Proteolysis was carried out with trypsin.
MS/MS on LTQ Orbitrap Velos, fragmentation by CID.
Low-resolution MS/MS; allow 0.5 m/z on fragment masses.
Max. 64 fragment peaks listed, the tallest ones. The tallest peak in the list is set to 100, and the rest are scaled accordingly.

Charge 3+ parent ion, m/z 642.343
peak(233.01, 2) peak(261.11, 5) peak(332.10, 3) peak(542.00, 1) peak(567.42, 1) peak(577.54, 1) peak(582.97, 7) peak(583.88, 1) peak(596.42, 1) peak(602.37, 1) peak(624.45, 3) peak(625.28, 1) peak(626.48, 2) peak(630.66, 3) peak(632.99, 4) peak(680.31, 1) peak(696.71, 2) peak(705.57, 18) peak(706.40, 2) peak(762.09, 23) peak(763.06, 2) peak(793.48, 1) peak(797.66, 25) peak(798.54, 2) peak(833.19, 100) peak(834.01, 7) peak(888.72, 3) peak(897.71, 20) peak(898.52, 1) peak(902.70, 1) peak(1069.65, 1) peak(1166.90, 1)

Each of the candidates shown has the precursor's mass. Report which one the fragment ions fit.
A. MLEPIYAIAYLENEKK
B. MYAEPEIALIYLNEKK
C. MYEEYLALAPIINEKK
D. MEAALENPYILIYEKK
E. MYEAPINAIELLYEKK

D fits best.

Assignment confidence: secure, 99%
What each peak is: 261.11 b2, 332.10 b3, 705.57 y11++, 762.09 y12++, 793.48 y6, 797.66 y13++, 833.19 y14++, 897.71 y15++, 1069.65 y8